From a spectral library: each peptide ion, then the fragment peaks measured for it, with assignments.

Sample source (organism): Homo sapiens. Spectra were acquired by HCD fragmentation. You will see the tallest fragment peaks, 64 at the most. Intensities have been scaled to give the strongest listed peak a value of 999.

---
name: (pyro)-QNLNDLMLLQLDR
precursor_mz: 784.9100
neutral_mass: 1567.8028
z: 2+
mz: [101.072, 120.081, 129.103, 136.076, 143.118, 147.077, 155.081, 175.119, 183.149, 185.091, 185.129, 191.118, 197.130, 201.125, 211.144, 217.134, 219.113, 228.135, 242.151, 245.130, 287.142, 290.146, 294.146, 310.213, 311.172, 324.192, 326.135, 339.167, 343.162, 373.187, 391.162, 403.232, 408.188, 452.250, 453.201, 471.983, 513.280, 514.267, 531.291, 534.183, 550.224, 551.210, 565.338, 568.237, 583.319, 628.336, 636.294, 644.372, 664.295, 681.319, 737.434, 757.457, 758.449, 795.331, 812.355, 888.494, 900.436, 916.468, 1001.579, 1083.526, 1116.581, 1144.557, 1145.554, 1230.636]
intensity: [131, 482, 56, 105, 47, 110, 66, 503, 59, 40, 51, 46, 66, 98, 39, 66, 53, 117, 173, 119, 56, 188, 61, 126, 126, 45, 51, 189, 169, 211, 45, 223, 62, 144, 40, 41, 41, 49, 417, 55, 48, 292, 61, 999, 41, 61, 57, 537, 50, 361, 47, 601, 144, 45, 42, 690, 114, 43, 227, 40, 119, 54, 59, 51]
ann: ["Imm-Q", null, null, null, null, null, null, "y1", null, null, null, null, null, null, null, null, null, "internal-NL", "internal-LQ", "internal-LM", null, "y2", null, null, "a3", null, null, "b3", "internal-LND", null, null, "y3", null, null, "b4", null, "y4-H2O", "y4-NH3", "y4", null, "b5-H2O", "b5-NH3", null, "b5", null, null, null, "y5", "b6-NH3", "b6", null, "y6", null, "b7-NH3", "b7", "y7", null, null, "y8", null, null, null, null, "y10"]
Est. probability: 99%

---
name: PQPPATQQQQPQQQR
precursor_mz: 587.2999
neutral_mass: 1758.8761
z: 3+
mz: [175.118, 198.124, 209.093, 210.615, 212.102, 226.118, 230.114, 239.114, 240.097, 257.124, 266.149, 287.652, 296.165, 303.178, 320.162, 323.169, 328.677, 349.187, 351.129, 351.683, 354.177, 367.198, 368.157, 369.201, 383.701, 415.716, 416.211, 424.714, 431.236, 457.978, 458.048, 488.744, 491.259, 495.253, 511.762, 512.285, 542.266, 559.293, 560.289, 574.298, 592.310, 623.314, 639.319, 656.347, 702.358, 703.350, 716.341, 720.364, 750.877, 751.372, 759.374, 767.384, 767.888, 768.393, 784.404, 848.423, 879.430, 895.443, 912.457, 976.483, 1023.495, 1040.516, 1104.540, 1779.986]
intensity: [58, 28, 14, 24, 29, 221, 21, 76, 122, 116, 115, 65, 50, 69, 16, 17, 219, 59, 22, 84, 22, 30, 24, 14, 62, 17, 15, 18, 70, 37, 78, 16, 129, 53, 20, 17, 23, 31, 17, 51, 115, 58, 30, 999, 26, 16, 16, 116, 19, 62, 55, 51, 92, 106, 193, 65, 56, 52, 127, 20, 54, 52, 25, 21]
ann: ["y1", "a2", "b2-NH3", null, "internal-TQ-H2O", "b2", "internal-TQ", null, null, "internal-QQ", "internal-PPA", null, null, "y2", "y5-NH3++", "b3", "y5++", null, null, null, "internal-QQP", "internal-PPAT", null, null, null, null, null, null, "y3", null, null, null, "b5", "internal-PPATQ", null, null, "y4-NH3", "y4", null, "b6-H2O", "b6", "internal-PPATQQ", "y5-NH3", "y5", "b7-H2O", null, null, "b7", null, null, "y13-NH3++", "y6-NH3", "y13++", "y13++ 13C", "y6", "b8", null, "y7-NH3", "y7", "b9", "y8-NH3", "y8", "b10", null]
Est. probability: 99%